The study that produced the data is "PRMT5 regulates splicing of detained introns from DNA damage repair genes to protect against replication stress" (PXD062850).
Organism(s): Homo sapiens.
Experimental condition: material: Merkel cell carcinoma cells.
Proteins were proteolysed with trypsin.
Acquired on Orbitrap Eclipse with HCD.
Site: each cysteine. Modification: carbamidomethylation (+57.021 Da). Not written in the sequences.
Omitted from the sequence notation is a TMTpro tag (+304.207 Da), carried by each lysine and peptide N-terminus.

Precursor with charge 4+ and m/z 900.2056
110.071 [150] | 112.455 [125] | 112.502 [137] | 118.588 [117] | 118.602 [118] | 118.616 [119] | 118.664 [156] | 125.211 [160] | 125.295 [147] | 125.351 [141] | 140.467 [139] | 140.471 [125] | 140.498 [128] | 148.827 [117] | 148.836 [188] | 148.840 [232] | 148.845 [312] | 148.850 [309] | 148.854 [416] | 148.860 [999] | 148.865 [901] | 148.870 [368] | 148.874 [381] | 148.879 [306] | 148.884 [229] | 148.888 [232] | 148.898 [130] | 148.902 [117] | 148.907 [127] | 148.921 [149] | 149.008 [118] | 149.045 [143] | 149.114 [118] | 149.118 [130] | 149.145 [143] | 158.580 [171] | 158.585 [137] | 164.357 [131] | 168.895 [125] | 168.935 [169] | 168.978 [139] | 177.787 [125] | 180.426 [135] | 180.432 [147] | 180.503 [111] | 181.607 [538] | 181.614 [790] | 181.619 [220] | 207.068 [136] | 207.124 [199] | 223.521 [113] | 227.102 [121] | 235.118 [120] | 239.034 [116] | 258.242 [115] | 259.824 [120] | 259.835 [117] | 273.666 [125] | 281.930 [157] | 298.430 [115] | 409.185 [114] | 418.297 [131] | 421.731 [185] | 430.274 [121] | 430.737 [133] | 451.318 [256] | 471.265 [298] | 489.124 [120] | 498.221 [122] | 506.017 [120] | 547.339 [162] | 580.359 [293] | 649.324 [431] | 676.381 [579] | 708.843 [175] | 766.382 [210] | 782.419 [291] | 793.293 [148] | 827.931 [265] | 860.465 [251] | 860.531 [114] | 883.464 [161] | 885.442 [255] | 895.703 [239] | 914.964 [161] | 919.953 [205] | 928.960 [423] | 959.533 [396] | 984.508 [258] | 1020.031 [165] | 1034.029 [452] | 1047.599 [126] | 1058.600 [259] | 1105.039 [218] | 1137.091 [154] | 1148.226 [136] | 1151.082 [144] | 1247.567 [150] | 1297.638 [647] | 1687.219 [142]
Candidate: IEEPSVVETTHQDSPLPHPESTTSDEK
Estimated probability: 99%
Other possibilities: n/a
Mass error: -1.3 ppm; Backbone bonds with an ion: 17 of 26; From protein: Cyclic AMP-dependent transcription factor ATF-2 (ATF2, P15336); Species: Homo sapiens
Marked peaks:
- 110.07: Imm-H
- 418.30: b1+
- 451.32: y1+
- 547.34: b2+
- 580.36: y2+
- 649.32: y9++
- 676.38: b3+
- 708.84: y10-H2O++
- 766.38: y11++
- 782.42: y4+
- 827.93: b12++
- 860.47: b5+
- 883.46: y5+
- 885.44: b13++
- 895.70: precursor-H2O++++
- 914.96: y14++
- 919.95: b14-H2O++
- 928.96: b14++
- 959.53: b6+
- 984.51: y6+
- 1034.03: b16++
- 1058.60: b7+
- 1105.04: y17++
- 1151.08: b18++
- 1297.64: y9+